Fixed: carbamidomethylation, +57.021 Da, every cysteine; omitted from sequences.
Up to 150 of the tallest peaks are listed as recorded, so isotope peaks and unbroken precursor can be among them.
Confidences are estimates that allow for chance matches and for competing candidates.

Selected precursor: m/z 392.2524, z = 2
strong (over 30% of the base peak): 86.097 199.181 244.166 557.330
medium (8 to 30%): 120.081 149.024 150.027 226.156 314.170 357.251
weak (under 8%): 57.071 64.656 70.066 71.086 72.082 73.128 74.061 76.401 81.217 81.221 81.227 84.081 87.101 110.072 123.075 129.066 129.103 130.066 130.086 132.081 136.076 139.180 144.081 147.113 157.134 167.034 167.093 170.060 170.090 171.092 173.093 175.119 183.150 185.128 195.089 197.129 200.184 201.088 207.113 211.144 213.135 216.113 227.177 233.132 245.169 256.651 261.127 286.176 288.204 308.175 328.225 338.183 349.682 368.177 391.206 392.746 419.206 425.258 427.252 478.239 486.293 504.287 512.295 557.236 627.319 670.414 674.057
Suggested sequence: LLAELPK (confidence 99%)
Modifications: none | Error: +0.1 ppm | Share of listed intensity explained: 75% | From protein: histidinol-phosphate transaminase (BJF96_g3413, A0A2J8D7P3) | Position in protein: 304-310 | Order not fixed by the main ion series: none
Assigned peaks: 70.07 = immonium P; 84.08 = immonium K-NH3; 86.10 = immonium L/I; 87.10 = immonium L/I M+1; 129.10 = y1-H2O; 130.09 = y1-NH3; 147.11 = y1; 157.13 = LA-CO internal; 173.09 = AE-CO internal; 183.15 = LP-CO internal; 185.13 = LA internal; 199.18 = a2; 200.18 = a2 M+1; 201.09 = AE internal; 211.14 = LP internal; 226.16 = y2-H2O; 227.18 = b2; 244.17 = y2; 245.17 = y2 M+1; 314.17 = LAE internal; 357.25 = y3; 427.25 = b4; 486.29 = y4; 557.33 = y5; 670.41 = y6

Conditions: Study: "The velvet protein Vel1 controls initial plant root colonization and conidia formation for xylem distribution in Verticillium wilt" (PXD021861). The sample derives from Verticillium dahliae JR2. Experimental condition: strain: JR2; material: mycelium; medium: potato dextrose medium; time: 72 h growth; extract: GFP-Trap affinity pull-down. Protease for the digest: trypsin. MS instrument: Q Exactive HF. Fragments with a clear isotope pattern were recalculated as singly charged ions.